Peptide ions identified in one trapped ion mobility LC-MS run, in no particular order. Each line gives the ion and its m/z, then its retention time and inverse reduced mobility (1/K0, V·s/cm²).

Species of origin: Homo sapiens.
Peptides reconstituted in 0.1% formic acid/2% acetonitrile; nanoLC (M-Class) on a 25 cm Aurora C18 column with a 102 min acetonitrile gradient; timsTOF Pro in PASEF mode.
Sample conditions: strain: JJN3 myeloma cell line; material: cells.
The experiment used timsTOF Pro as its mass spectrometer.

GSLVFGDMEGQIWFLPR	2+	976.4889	112.0	1.147
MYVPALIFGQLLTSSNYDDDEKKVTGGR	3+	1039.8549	107.7	1.152
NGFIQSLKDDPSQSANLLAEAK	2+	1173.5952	87.7	1.286
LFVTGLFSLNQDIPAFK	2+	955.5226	111.4	1.146
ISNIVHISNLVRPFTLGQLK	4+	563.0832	95.2	0.864
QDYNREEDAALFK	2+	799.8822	54.1	1.081
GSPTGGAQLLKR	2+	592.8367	37.6	0.942
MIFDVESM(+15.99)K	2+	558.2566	65.0	0.840
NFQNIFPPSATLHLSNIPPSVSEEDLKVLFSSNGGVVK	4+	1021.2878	108.8	1.056
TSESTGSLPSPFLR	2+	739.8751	75.9	0.972
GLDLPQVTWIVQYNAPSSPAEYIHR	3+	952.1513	105.6	1.001
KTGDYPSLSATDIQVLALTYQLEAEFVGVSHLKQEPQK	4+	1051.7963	114.0	1.123
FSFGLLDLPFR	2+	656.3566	112.0	0.959
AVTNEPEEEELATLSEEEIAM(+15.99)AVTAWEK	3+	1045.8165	116.2	1.160
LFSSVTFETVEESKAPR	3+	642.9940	77.2	0.914
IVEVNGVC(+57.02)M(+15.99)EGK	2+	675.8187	44.9	0.925
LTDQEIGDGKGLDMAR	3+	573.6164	57.8	0.865
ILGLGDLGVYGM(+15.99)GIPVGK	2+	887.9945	101.9	1.107
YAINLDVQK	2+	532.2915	62.9	0.844
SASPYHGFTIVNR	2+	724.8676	56.5	0.975
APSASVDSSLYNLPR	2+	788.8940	73.8	1.005
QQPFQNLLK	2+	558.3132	70.5	0.897
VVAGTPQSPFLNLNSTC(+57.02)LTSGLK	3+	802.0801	85.9	0.942
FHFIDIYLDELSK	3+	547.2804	102.5	0.792
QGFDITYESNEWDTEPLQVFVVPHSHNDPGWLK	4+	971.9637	107.2	1.101
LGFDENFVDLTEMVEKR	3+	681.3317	103.7	0.930
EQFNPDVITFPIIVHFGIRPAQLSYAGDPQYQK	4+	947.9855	108.8	1.081
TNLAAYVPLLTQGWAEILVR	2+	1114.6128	118.4	1.271
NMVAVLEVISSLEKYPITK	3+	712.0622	112.3	0.873
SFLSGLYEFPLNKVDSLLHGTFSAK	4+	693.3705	111.9	0.954
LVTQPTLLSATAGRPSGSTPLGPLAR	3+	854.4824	87.7	0.973
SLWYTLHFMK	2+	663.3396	89.3	0.969
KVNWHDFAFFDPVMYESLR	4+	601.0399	105.2	0.883
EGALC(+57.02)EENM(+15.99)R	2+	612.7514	17.2	0.885
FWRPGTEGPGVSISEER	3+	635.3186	68.3	0.825
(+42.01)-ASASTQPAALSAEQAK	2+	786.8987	55.8	1.044
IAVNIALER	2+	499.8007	66.6	0.823
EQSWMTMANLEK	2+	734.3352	83.2	0.983
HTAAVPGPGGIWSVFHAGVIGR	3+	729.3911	94.1	1.049
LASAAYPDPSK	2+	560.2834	42.8	0.884
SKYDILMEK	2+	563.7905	50.6	0.853
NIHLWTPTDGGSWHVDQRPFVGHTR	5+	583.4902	79.5	0.871
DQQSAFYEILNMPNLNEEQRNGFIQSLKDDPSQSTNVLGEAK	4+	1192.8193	107.4	1.131
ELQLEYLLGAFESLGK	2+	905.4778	117.6	1.106
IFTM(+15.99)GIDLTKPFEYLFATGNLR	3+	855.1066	112.7	0.976
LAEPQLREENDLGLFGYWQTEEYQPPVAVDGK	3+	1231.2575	104.0	1.111
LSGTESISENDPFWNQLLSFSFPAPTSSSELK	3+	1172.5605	115.8	1.096
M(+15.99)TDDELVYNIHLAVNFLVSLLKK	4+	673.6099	118.9	0.905
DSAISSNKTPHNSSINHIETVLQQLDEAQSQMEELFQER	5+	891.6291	110.6	0.980
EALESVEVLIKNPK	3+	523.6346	78.3	0.817
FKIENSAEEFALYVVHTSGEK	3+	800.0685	96.4	1.032
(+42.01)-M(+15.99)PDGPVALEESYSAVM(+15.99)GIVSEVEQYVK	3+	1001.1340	115.0	1.025
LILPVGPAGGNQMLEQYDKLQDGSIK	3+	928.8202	98.2	1.002
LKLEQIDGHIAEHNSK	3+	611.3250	46.4	0.870
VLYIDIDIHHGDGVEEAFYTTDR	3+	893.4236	128.0	0.995
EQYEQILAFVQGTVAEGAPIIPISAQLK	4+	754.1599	116.3	1.020
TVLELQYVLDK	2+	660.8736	91.8	0.955